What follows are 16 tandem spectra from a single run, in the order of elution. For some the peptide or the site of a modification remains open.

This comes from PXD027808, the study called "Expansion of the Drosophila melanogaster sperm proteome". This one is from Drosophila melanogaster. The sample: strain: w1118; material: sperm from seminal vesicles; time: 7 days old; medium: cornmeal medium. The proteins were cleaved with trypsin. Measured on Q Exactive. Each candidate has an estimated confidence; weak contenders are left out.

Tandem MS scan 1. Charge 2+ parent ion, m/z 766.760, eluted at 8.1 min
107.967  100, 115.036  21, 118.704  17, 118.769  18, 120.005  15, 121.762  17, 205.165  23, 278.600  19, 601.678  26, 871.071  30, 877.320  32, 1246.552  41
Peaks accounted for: nothing assigned
Assignment: unidentified

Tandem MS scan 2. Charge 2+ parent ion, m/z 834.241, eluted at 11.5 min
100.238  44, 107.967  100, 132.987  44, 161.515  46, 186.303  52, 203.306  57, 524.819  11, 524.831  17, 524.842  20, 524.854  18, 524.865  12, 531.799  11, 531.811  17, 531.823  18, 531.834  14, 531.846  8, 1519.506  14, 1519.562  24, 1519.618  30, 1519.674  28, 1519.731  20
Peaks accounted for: nothing assigned
Assignment: no confident match

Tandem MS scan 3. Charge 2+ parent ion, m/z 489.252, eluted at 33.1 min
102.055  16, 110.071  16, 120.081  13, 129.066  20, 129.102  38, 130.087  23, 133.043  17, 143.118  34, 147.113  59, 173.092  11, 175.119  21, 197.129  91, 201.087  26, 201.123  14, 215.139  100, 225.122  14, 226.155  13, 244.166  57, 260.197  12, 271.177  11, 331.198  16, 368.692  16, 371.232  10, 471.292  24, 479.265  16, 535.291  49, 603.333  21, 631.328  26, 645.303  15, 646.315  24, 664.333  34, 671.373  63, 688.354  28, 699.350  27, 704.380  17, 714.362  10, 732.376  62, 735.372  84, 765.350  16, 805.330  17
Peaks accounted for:
- y1 +K, 147.113
- y2 +I, 260.197
- y4 +M(+15.99)Q, 535.291
- y5 +E, 664.333
- y6 +A, 735.372
- y1-H2O, 129.102
- y1-NH3, 130.087
- y3-NH3, 371.232
- y4-CH4SO, 471.292
- y6-CH4SO, 671.373
- b2-H2O, 225.122
- a1, 102.055
- a2, 215.139
Assignment: EIAEM(+15.99)QIK, probability 0.95

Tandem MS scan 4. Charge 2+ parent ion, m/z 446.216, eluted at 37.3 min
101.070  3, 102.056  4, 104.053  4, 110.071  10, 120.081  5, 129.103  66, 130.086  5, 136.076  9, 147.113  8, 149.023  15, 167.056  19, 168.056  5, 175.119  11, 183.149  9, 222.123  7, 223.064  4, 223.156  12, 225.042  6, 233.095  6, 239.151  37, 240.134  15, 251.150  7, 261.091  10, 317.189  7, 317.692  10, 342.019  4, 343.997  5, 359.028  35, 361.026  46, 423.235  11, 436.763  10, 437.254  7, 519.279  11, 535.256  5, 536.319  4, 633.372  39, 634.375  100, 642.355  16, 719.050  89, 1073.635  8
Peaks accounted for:
- y1 +K, 147.113
- y4 +DC(+57.02)I, 535.256
- y1-H2O, 129.103
- y1-NH3, 130.086
- a1, 102.056
Assignment: ENLDC(+57.02)IK, probability 0.45

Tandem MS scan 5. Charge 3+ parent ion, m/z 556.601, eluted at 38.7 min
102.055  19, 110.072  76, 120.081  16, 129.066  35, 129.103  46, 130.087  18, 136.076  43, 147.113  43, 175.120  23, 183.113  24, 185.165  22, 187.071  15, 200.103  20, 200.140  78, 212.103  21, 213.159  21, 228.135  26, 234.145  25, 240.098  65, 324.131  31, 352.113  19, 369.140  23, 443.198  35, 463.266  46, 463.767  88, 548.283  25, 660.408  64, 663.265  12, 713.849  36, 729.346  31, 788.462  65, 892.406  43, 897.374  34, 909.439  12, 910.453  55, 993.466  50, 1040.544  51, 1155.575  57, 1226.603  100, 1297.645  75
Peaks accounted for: nothing assigned
Assignment: no peptide assigned

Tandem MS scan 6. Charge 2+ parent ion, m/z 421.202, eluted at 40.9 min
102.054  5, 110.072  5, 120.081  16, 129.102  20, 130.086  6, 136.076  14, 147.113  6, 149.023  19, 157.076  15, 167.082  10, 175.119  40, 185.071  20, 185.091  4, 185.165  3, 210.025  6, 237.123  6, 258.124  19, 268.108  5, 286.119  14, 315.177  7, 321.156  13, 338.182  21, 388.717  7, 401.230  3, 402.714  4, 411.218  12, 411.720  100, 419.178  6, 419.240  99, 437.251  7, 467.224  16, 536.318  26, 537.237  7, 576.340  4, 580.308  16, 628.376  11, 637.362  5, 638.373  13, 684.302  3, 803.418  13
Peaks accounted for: nothing assigned
Assignment: no confident match

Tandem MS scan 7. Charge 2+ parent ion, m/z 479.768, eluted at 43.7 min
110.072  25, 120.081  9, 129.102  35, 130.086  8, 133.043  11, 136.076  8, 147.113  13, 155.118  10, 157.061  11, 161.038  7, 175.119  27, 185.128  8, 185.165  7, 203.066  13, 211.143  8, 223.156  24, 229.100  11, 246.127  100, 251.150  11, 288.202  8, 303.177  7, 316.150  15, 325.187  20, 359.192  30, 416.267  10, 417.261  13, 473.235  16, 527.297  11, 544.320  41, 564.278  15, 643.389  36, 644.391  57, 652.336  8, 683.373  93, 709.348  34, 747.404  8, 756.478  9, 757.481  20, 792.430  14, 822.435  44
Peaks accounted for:
- y1 +R, 175.119
- y2 +Q, 303.177
- y4 +QL, 544.320
- y5 +V, 643.389
- y6 +I, 756.478
- b2 +SD, 203.066
- b3 +I, 316.150
- y4-NH3, 527.297
Assignment: SDIVQLQR, probability 0.95

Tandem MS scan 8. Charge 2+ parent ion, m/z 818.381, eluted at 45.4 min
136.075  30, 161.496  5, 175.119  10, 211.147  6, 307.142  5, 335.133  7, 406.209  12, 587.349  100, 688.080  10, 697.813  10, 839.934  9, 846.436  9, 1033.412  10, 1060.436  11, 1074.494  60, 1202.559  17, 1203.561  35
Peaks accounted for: nothing assigned
Assignment: unidentified

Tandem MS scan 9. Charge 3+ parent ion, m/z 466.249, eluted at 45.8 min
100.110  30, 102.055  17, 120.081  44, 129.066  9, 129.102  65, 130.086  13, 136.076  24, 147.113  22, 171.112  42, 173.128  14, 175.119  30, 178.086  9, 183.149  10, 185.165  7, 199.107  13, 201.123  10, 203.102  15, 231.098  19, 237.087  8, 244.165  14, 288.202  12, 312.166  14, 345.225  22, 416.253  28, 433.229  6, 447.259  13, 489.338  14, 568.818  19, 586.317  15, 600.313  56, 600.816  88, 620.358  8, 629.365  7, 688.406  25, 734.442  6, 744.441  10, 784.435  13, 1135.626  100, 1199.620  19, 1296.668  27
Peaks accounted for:
- y1 +R, 175.119
- y2 +L, 288.202
- y3 +G, 345.225
- b2 +TP, 199.107
- a2, 171.112
- imm E, 102.055
Assignment: TPPIRPM(+15.99)ENGLR, probability 0.35

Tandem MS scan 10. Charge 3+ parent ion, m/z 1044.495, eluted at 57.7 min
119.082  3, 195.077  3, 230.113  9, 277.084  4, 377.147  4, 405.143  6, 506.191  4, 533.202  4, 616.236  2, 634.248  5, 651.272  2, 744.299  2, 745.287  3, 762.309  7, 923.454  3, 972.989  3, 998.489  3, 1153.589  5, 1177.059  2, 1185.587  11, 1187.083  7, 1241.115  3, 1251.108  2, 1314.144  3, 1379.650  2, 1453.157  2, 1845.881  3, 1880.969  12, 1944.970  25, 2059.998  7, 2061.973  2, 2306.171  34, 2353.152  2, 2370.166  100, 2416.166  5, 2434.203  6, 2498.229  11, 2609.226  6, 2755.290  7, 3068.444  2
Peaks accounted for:
- y15²⁺, 923.454
- y16 +V, 1944.970
- y16²⁺, 972.989
- y17 +D, 2059.998
- y20 +PNV, 2370.166
- y20²⁺, 1185.587
- y21 +Q, 2498.229
- b2 +TQ, 230.113
- b3 +M(+15.99), 377.147
- b4 +E, 506.191
- b5 +Q, 634.248
- b6 +Q, 762.309
- y16-CH4SO, 1880.969
- y20-CH4SO, 2306.171
- y20-NH3, 2353.152
- y20-CH4SO²⁺, 1153.589
- y20-NH3²⁺, 1177.059
- y22-NH3, 2609.226
- b5-H2O, 616.236
- b6-H2O, 744.299
- b6-NH3, 745.287
- int. M(+15.99)E, 277.084
- int. QM(+15.99)E, 405.143
- int. QM(+15.99)EQ, 533.202
Assignment: TQM(+15.99)EQQPNVDVRPQLAQC(+57.02)QM(+15.99)ELTQAR, probability 0.90

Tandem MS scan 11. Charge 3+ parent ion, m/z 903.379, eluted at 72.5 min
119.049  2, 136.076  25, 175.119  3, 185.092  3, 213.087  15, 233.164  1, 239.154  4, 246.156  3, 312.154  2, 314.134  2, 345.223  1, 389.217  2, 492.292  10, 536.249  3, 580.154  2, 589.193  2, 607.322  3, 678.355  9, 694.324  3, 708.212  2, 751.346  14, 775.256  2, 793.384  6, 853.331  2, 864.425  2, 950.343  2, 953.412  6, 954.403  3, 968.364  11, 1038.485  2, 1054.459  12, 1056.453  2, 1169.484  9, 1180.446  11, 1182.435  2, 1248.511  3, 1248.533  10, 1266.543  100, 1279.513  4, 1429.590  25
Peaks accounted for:
- y1 +R, 175.119
- y2 +A, 246.156
- y3 +V, 345.223
- y4 +F, 492.292
- y5 +D, 607.322
- y6 +A, 678.355
- y7 +D, 793.384
- y8 +C(+57.02), 953.412
- y9 +T, 1054.459
- y10 +D, 1169.484
- y11 +P, 1266.543
- y12 +Y, 1429.590
- b3 +FLQ, 389.217
- b4 +M(+15.99), 536.249
- b7 +SDD, 853.331
- b8 +D, 968.364
- b10 +PD, 1180.446
- b11 +V, 1279.513
- y11-H2O, 1248.533
- b8-H2O, 950.343
- a2, 233.164
- int. DP-CO, 185.092
- int. DP, 213.087
- int. PDV, 312.154
- int. PDT, 314.134
- int. PDTC(+57.02)D, 589.193
- imm Y, 136.076
Assignment: FLQM(+15.99)SDDDPDVYPDTC(+57.02)DADFVAR, probability 0.99

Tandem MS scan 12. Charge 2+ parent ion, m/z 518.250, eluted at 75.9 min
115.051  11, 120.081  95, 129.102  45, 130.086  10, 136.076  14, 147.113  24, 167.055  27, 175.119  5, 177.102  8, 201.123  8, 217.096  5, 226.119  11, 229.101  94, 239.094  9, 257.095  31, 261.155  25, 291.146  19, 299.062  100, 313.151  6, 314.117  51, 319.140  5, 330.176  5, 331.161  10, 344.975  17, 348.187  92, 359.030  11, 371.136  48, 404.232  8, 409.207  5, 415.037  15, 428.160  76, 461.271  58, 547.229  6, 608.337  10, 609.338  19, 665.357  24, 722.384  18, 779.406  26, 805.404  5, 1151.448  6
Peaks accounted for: nothing assigned
Assignment: unassigned

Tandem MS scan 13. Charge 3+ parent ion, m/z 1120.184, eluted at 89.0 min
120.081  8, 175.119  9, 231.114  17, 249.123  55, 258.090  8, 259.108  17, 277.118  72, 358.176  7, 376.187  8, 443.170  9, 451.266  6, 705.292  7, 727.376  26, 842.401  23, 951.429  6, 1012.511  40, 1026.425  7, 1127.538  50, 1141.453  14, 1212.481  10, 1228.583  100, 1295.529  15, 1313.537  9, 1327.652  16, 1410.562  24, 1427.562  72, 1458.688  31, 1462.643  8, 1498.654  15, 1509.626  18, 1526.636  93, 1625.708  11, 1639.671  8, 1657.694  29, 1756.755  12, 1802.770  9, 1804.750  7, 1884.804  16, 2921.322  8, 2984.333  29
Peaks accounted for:
- y1 +R, 175.119
- y3 +YL, 451.266
- y5 +FE, 727.376
- y6 +D, 842.401
- y8 +GI, 1012.511
- b2 +EF, 277.118
- b3 +V, 376.187
- b15, 1802.770
- b16²⁺ +V, 951.429
- b2-H2O, 259.108
- b3-H2O, 358.176
- b16-NH3, 1884.804
- a2, 249.123
- int. PC(+57.02)GQ, 443.170
- imm F, 120.081
Assignment: EFVPC(+57.02)GQWM(+15.99)HIDATNVMVTNGIDFEYLR, probability 0.85

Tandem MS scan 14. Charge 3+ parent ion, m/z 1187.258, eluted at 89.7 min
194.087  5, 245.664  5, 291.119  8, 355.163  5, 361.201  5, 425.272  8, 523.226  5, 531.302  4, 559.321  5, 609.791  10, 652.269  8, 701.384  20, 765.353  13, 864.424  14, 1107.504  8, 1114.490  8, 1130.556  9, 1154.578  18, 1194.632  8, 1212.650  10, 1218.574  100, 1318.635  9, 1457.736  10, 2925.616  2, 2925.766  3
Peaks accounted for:
- y4, 523.226
- y5 +E, 652.269
- y6 +I, 765.353
- y7 +V, 864.424
- y10 +PEQ, 1218.574
- y10²⁺, 609.791
- b4, 425.272
- b6 +FE, 701.384
- b11, 1212.650
- y10-CH4SO, 1154.578
- b11-H2O, 1194.632
- int. PEQ, 355.163
Assignment: TPLIFEPVDVTPVLNSQGM(+15.99)TSVPEQVIESM(+15.99)NR, probability 0.90

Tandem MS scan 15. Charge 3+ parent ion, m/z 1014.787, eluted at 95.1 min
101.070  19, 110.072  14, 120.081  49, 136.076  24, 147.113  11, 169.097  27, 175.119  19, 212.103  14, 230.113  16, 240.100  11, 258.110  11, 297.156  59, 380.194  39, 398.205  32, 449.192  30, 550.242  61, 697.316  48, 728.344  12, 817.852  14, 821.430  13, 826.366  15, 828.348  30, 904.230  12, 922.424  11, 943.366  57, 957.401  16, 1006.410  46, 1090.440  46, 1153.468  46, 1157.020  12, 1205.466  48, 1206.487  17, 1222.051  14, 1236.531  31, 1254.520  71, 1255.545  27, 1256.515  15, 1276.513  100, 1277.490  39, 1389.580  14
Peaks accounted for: nothing assigned
Assignment: unknown

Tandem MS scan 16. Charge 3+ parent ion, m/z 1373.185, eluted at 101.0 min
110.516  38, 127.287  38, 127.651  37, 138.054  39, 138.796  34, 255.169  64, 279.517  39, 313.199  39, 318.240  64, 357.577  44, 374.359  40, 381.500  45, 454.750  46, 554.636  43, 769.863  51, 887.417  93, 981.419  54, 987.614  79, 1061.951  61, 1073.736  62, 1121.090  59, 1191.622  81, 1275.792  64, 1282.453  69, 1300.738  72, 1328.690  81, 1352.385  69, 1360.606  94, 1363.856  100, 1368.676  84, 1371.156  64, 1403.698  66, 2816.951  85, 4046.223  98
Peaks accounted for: nothing assigned
Assignment: unassigned